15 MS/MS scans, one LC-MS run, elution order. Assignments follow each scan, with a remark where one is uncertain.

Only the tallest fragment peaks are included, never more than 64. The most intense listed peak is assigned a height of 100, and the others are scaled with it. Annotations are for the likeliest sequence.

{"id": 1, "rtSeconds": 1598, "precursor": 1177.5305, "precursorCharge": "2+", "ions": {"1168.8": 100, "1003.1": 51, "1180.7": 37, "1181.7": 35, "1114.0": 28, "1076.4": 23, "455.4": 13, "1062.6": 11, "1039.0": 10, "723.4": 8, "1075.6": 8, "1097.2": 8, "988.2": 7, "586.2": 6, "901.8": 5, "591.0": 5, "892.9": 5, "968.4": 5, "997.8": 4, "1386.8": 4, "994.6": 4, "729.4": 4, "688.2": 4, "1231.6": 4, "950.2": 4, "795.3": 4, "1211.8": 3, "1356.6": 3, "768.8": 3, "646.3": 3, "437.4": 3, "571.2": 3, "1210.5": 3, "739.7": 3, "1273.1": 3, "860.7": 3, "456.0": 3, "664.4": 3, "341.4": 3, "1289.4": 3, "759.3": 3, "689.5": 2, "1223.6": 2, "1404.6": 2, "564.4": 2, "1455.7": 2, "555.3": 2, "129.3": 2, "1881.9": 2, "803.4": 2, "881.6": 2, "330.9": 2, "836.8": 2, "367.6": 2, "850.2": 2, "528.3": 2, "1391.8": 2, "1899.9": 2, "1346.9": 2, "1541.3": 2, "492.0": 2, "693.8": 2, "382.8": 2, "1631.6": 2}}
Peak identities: {"341.4": "y3", "455.4": "y5", "586.2": "y6", "723.4": "y7", "881.6": "y9", "968.4": "y10", "1003.1": "y20^2", "1386.8": "b13", "1076.4": "b21^2", "1455.7": "b14-H2O", "1881.9": "b18-H2O", "1168.8": "prec-H2O^2"}
Peptide candidates:
#1 YADSSGRNTLSSFSSAHMGGHGK [0.90]
Cleavages seen: 8 of 22 | Species: Mus musculus | Observed mass: 2353.046 Da

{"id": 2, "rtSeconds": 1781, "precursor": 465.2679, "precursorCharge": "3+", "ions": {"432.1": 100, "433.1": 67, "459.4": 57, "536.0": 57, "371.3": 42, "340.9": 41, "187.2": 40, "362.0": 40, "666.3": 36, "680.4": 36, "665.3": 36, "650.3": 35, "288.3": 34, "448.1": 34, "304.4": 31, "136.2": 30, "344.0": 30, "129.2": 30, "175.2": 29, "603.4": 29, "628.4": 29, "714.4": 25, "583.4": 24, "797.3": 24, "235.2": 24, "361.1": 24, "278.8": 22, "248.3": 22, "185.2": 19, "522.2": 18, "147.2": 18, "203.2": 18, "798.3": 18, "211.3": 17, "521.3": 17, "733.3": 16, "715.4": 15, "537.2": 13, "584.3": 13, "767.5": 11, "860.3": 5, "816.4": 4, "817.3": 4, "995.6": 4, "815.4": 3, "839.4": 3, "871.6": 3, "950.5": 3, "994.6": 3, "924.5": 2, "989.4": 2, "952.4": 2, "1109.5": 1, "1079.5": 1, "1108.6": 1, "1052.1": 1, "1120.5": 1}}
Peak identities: {"175.2": "y1", "371.3": "y3", "583.4": "y5", "680.4": "y6", "340.9": "y6^2", "767.5": "y7", "278.8": "b6^2", "714.4": "b8", "924.5": "b10", "129.2": "a1", "995.6": "a11", "715.4": "b8 M+1"}
Peptide candidates:
#1 RSAGSPASPLVPVR [0.95]
Cleavages seen: 7 of 13 | Species: Mus musculus | Observed mass: 1392.782 Da

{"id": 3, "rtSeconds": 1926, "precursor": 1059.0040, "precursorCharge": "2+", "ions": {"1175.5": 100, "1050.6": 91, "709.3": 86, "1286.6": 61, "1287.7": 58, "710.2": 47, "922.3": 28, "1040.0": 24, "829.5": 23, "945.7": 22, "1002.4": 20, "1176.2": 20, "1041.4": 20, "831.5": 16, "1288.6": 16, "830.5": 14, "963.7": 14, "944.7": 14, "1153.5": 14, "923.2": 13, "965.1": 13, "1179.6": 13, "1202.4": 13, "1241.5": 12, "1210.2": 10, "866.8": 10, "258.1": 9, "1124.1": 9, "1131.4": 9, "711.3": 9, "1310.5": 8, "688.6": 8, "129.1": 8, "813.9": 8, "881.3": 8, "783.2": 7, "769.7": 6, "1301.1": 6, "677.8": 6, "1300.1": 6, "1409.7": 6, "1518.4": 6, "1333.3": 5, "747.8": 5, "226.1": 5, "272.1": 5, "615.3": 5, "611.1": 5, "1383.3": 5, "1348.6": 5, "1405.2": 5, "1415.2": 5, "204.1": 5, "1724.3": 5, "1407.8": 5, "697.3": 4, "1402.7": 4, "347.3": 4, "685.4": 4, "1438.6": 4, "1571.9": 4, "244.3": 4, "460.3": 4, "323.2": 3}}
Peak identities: none made
Peptide candidates: no confident match
Observed mass: 2115.993 Da

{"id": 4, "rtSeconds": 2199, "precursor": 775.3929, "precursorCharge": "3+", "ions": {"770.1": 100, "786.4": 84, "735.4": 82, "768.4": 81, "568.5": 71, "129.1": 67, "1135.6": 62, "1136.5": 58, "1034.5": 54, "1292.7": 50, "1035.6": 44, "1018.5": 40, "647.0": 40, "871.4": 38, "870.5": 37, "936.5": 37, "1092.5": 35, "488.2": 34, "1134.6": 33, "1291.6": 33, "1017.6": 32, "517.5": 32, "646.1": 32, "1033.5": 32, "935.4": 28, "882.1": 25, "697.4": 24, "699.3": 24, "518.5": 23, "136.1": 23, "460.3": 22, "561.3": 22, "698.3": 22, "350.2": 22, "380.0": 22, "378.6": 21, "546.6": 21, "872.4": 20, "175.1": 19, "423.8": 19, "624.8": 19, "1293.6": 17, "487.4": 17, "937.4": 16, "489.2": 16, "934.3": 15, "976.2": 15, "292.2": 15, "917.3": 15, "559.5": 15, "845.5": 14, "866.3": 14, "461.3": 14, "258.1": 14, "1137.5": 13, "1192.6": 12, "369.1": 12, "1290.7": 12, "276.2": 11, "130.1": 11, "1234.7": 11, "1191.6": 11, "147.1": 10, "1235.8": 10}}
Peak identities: none made
Peptide candidates: no reliable match
Observed mass: 2323.157 Da

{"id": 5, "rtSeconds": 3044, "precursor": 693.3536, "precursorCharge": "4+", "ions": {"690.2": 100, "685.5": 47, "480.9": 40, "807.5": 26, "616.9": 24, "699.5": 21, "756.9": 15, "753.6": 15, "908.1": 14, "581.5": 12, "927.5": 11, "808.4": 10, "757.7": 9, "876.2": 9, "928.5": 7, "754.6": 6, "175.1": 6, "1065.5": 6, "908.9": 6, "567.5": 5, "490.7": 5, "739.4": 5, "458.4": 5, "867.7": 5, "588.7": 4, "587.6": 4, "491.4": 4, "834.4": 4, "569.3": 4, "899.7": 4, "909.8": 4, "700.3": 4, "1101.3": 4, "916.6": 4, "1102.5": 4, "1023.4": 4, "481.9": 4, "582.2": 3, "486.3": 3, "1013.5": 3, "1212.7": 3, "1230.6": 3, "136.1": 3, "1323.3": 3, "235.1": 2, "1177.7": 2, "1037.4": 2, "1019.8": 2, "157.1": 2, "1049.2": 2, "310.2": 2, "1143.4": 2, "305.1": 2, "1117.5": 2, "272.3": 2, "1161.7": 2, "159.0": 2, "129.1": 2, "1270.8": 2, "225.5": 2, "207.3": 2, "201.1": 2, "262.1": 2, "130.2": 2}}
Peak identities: {"916.6": "y8", "201.1": "b2", "699.5": "b7", "1117.5": "b11", "1230.6": "b12", "927.5": "y17-H2O^2", "685.5": "y19-H2O^3", "753.6": "b8-NH3", "756.9": "b22-H2O^3", "754.6": "b8-NH3 M+1"}
Peptide candidates:
#1 EAALRGTAEDCLPIGEDLRMGSPQLK [0.45]
Observed mass: 2769.385 Da

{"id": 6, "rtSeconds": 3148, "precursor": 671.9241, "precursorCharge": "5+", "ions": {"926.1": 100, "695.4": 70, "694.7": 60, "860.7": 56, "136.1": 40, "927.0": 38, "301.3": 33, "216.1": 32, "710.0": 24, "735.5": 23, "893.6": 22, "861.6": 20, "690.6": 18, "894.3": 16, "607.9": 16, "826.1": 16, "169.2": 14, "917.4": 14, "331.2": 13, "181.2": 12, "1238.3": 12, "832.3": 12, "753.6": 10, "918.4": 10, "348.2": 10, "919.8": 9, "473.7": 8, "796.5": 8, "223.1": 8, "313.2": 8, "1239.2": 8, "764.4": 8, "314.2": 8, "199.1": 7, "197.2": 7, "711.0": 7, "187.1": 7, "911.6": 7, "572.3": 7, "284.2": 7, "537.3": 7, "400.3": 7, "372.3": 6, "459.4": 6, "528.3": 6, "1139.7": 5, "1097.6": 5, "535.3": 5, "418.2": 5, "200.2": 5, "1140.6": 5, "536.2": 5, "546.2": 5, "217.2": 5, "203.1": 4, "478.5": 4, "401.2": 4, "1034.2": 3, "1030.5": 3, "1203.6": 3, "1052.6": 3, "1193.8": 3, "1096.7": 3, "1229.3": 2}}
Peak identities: {"301.3": "y3", "372.3": "y4", "572.3": "y6", "1097.6": "y11", "710.0": "y14^2", "753.6": "y15^2", "893.6": "y26^3", "216.1": "b2", "331.2": "b3", "418.2": "b4", "284.2": "y3-NH3", "199.1": "b2-NH3", "313.2": "b3-H2O", "400.3": "b4-H2O", "1052.6": "b20-H2O^2", "607.9": "b11^2 or y18^3", "860.7": "b16^2 or y25^3", "926.1": "b17^2 or y27^3", "136.1": "immonium Y"}
Peptide candidates:
#1 SQDSYPVSPRPFSSPSMSPSHGMSIHSLAPGK [0.90]
Cleavages seen: 10 of 31 | Species: Mus musculus | Observed mass: 3354.584 Da

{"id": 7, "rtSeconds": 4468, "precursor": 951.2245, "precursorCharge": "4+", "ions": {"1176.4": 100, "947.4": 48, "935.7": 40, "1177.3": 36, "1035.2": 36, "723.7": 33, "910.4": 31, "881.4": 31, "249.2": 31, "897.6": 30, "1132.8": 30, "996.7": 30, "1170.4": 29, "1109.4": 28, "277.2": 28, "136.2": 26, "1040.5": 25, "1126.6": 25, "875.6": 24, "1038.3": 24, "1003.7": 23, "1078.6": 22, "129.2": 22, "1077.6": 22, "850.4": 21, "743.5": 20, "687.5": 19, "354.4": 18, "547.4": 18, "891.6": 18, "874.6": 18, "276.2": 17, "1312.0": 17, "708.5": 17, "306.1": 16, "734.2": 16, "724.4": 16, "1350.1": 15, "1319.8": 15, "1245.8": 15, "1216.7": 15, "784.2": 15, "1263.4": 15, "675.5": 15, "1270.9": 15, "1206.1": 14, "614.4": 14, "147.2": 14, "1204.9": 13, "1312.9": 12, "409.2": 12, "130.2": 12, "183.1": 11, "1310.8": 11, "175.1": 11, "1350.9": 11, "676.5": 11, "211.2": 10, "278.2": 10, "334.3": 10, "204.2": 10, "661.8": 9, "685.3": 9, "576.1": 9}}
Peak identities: {"147.2": "y1", "547.4": "y5", "675.5": "y6", "875.6": "y8", "1077.6": "y10", "996.7": "y18^2", "1176.4": "y32^3", "277.2": "b2", "743.5": "b13^2", "1319.8": "b23^2", "129.2": "y1-H2O", "249.2": "a2", "136.2": "immonium Y"}
Peptide candidates:
#1 YLMAVQNHLLSNTVLIKPDENEDSDSSLQGETLK [0.90]
Cleavages seen: 9 of 33 | Species: Mus musculus | Observed mass: 3800.869 Da

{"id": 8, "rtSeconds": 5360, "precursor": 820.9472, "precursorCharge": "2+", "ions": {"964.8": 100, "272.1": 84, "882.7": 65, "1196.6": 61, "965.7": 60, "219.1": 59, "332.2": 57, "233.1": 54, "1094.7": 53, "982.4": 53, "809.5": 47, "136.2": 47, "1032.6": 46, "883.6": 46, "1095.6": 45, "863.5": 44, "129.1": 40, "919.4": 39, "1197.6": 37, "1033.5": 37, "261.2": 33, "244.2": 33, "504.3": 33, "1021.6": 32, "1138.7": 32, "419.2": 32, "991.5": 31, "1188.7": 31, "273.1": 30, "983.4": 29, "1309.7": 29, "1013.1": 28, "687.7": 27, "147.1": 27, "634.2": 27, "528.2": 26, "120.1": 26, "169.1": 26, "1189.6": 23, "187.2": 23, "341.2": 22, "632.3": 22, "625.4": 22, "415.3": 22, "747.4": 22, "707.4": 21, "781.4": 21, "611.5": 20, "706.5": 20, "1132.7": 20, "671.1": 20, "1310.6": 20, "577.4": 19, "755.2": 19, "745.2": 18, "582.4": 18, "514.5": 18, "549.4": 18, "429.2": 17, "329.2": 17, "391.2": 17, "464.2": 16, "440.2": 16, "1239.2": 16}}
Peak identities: {"147.1": "y1", "577.4": "y5", "781.4": "y7", "391.2": "y7^2", "982.4": "y9", "1196.6": "y11", "1309.7": "y12", "219.1": "b2", "332.2": "b3", "129.1": "y1-H2O", "329.2": "y3-H2O", "528.2": "b5-H2O", "120.1": "immonium F", "983.4": "y9 M+1", "1197.6": "y11 M+1", "1310.6": "y12 M+1"}
Peptide candidates:
#1 AFIITINSFGTELSK [0.98]
Cleavages seen: 7 of 14 | Species: Mus musculus | Observed mass: 1639.880 Da

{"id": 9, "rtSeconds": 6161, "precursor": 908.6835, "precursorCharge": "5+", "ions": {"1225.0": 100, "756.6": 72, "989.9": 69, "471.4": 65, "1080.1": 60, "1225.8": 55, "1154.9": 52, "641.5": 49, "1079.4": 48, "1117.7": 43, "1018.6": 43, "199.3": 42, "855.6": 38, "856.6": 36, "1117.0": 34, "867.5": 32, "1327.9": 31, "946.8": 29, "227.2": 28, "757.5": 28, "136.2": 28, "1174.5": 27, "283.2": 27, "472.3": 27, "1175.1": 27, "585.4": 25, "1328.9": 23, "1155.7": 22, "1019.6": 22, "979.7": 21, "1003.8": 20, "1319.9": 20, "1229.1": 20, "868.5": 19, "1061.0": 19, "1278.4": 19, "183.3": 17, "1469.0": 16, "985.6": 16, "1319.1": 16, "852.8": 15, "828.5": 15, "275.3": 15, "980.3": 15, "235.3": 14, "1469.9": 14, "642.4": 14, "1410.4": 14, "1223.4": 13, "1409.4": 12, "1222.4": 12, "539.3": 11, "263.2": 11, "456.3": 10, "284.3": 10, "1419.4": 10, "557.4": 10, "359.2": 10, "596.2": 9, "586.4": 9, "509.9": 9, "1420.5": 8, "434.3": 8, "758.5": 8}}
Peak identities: none made
Peptide candidates: unassigned
Observed mass: 4538.381 Da

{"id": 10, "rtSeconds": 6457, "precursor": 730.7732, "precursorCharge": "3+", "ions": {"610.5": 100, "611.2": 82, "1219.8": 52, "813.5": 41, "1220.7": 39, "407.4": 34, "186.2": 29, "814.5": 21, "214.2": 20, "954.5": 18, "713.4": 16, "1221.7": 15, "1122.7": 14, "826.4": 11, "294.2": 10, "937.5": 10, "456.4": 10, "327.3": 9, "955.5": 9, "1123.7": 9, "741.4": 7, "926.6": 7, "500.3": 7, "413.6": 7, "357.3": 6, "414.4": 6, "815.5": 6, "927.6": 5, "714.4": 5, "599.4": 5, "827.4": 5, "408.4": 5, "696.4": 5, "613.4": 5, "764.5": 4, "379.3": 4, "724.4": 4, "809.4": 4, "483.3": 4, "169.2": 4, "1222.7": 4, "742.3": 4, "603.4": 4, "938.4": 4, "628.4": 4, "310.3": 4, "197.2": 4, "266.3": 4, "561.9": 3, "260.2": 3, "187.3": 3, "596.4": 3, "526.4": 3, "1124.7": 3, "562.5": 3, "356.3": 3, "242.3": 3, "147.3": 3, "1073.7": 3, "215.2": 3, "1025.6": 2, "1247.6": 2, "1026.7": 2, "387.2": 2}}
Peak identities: none made
Peptide candidates: no reliable match
Observed mass: 2189.298 Da

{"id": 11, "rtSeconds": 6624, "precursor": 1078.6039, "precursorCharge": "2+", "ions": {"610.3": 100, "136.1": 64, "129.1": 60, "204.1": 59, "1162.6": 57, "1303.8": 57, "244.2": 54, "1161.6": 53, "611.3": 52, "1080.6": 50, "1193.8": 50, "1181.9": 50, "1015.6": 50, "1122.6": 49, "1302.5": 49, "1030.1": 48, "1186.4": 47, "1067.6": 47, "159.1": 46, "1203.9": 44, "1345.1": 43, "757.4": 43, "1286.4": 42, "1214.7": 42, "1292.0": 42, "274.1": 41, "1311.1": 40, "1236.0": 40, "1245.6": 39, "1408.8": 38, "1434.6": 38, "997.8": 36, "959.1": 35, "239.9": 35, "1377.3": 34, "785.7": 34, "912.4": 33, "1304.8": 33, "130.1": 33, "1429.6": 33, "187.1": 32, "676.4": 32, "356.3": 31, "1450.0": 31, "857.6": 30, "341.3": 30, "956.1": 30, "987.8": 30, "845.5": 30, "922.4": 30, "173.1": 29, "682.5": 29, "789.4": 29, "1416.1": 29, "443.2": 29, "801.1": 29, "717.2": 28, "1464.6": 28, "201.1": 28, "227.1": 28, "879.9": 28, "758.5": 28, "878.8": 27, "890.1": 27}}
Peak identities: none made
Peptide candidates: unassigned
Observed mass: 2155.193 Da

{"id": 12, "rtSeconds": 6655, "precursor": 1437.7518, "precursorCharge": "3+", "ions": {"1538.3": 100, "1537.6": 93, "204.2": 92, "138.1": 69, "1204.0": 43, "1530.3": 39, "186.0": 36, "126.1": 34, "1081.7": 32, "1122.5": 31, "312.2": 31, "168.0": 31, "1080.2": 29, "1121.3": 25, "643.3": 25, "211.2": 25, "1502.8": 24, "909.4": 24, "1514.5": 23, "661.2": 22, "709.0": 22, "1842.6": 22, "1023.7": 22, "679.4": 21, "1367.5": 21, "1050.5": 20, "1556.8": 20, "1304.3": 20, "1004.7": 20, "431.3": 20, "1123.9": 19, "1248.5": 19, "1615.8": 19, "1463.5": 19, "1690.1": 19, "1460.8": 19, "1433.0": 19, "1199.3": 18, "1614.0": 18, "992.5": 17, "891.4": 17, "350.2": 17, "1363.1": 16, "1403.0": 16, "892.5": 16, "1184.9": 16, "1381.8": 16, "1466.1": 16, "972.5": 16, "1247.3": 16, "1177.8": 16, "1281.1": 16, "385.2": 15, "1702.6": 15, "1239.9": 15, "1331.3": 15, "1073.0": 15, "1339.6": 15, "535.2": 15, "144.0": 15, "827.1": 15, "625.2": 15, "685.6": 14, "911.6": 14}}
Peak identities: none made
Peptide candidates: no peptide assigned
Observed mass: 4310.234 Da

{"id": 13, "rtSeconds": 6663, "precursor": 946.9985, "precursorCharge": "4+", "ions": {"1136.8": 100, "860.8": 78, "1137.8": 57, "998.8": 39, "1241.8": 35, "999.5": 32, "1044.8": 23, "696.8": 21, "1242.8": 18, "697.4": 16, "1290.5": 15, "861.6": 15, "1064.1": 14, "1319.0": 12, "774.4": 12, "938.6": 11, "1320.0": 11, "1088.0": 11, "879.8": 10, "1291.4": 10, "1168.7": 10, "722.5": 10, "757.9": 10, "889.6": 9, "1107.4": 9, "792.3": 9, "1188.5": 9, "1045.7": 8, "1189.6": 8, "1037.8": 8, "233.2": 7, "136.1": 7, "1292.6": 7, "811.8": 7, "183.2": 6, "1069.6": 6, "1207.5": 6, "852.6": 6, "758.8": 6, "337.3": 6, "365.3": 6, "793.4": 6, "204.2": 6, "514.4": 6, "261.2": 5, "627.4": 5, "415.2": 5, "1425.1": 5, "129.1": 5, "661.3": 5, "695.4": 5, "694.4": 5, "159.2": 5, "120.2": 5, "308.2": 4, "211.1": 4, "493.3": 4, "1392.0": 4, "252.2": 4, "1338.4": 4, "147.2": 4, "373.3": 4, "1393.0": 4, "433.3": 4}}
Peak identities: {"147.2": "y1", "1044.8": "y17^2", "696.8": "y17^3", "1088.0": "y18^2", "1136.8": "y19^2", "1241.8": "y21^2", "1290.5": "y22^2", "860.8": "y22^3", "1319.0": "y23^2", "879.8": "y23^3", "998.8": "y26^3", "261.2": "b2", "792.3": "b7", "1069.6": "b20^2", "129.1": "y1-H2O", "1188.5": "b11-H2O", "1168.7": "b22-H2O^2", "233.2": "a2", "774.4": "b7-H2O or y12^2", "120.2": "immonium F", "793.4": "b7 M+1", "1189.6": "b11-H2O M+1"}
Peptide candidates:
#1 IFSEESVPLFGPPLPSPPVFTDHQEFRDFLLVK [0.90]
Cleavages seen: 10 of 32 | Species: Mus musculus | Observed mass: 3783.965 Da

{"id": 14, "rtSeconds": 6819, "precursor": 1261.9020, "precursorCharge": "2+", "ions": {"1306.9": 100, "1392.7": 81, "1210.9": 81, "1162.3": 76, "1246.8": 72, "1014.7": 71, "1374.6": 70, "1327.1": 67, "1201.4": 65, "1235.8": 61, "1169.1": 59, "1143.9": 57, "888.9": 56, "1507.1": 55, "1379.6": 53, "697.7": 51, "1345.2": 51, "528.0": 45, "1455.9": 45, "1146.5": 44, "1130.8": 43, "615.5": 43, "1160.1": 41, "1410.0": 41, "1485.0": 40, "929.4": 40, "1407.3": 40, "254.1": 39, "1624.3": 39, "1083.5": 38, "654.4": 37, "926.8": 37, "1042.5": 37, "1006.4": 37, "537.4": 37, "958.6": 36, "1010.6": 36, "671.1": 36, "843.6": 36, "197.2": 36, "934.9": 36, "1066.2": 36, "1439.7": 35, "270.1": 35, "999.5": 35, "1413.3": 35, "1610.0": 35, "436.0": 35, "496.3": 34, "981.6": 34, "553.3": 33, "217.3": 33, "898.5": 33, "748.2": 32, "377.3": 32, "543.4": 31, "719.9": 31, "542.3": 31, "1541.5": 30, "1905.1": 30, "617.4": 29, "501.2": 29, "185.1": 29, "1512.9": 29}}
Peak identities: none made
Peptide candidates: no peptide assigned
Observed mass: 2521.789 Da

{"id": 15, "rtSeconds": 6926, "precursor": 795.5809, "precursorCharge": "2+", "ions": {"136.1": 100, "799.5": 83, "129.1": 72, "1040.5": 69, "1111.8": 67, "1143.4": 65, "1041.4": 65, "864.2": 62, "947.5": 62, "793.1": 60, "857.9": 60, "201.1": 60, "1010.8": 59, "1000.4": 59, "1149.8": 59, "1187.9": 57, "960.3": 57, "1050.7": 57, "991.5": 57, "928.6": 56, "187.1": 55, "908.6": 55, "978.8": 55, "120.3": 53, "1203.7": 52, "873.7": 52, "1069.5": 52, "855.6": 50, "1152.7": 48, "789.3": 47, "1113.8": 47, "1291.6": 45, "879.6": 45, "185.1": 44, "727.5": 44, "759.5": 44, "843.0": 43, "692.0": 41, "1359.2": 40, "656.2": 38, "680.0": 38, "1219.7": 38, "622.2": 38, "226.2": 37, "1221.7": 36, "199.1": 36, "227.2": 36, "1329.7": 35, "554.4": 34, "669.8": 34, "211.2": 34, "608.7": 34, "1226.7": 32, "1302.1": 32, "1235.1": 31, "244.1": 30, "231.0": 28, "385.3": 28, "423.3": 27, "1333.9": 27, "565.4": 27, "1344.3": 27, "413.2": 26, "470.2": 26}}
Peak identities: none made
Peptide candidates: not identified
Observed mass: 1589.147 Da

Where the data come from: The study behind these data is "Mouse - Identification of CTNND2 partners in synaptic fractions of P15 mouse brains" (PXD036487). Sample source (organism): Mus musculus. Recorded for this sample: strain: Swiss; material: brain synaptic membrane fraction; time: postnatal day 15. Proteins were proteolysed with trypsin. Note that the data were acquired on Orbitrap Fusion with HCD fragmentation. Fragment m/z values are accurate only to about 0.5.